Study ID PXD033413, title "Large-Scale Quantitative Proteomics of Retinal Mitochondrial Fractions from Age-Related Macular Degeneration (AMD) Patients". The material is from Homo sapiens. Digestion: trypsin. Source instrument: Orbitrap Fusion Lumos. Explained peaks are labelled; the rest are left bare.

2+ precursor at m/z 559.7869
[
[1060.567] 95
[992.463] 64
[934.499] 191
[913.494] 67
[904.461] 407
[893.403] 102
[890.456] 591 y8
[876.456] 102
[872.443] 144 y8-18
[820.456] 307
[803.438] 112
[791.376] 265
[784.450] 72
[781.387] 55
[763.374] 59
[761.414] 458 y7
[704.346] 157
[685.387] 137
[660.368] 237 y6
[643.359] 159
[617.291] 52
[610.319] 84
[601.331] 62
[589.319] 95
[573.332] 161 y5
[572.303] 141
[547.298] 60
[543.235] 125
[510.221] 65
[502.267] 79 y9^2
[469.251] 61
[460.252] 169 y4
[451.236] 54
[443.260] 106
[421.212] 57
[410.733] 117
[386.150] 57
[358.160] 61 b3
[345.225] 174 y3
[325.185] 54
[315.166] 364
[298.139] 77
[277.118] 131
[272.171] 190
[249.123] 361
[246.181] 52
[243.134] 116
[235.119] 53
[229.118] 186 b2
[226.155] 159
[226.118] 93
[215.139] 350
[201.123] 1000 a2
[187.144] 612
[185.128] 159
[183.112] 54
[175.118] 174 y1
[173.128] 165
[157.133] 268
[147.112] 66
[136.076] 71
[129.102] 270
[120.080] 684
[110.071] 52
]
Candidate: DIETSLDAVR
Probability: 99%
Alternatives: nothing close
Modified residues: none
Elemental formula: C46H79N13O19
Calculated monoisotopic mass: 1117.5615 Da
Precursor error: -2.0 ppm
Explained intensity: 30%
From protein: Retinal-specific phospholipid-transporting ATPase ABCA4 (ABCA4, P78363)
Residues: 993-1002
Organism: Homo sapiens
Observed mass: 1117.559 Da
Probably mixed in: FEDPKFEVIEKPQA (3+, m/z 559.62): b2 (277.12) | y3 (315.17) | y4 (443.26) | y5 (572.30) | b5 (617.29) | y6 (685.39) | y7 (784.45) | b7 (893.40) | y8 (913.49) | y9 (1060.57)